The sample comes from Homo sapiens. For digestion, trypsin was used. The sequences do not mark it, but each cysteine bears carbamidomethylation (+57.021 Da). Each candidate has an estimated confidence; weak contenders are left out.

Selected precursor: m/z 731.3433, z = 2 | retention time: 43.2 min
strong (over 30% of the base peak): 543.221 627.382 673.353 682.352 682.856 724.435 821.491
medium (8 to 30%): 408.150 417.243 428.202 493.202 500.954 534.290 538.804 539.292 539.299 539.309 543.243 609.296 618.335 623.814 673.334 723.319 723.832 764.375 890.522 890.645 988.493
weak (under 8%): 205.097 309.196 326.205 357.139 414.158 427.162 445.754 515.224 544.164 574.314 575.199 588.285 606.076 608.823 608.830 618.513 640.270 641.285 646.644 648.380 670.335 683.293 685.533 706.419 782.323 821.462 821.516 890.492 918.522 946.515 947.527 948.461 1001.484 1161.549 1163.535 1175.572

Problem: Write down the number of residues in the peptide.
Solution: Residues: 12.

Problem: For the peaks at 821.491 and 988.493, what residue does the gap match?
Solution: The residue matching the gap of 167.002 is serine (S) with phosphorylation, residue mass 166.998.

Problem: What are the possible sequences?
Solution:
  ESAWS[+79.9663]PPPIEIR | confident

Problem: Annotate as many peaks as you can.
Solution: y7 at 821.491; b5-H3PO4 at 543.221; prec-H3PO4^2 13C at 682.856; prec-H3PO4^2 at 682.352; y6 at 724.435; y5 at 627.382; y8 at 988.493; y8-H3PO4 at 890.522; y3 at 417.243; y9-H3PO4^2 13C at 539.309; internal PPPIE at 534.290; y9-H3PO4^2 at 538.804; y10-H3PO4^2 at 574.314; y6-H2O at 706.419; y8-H3PO4^2 at 445.754; b6-H3PO4 at 640.270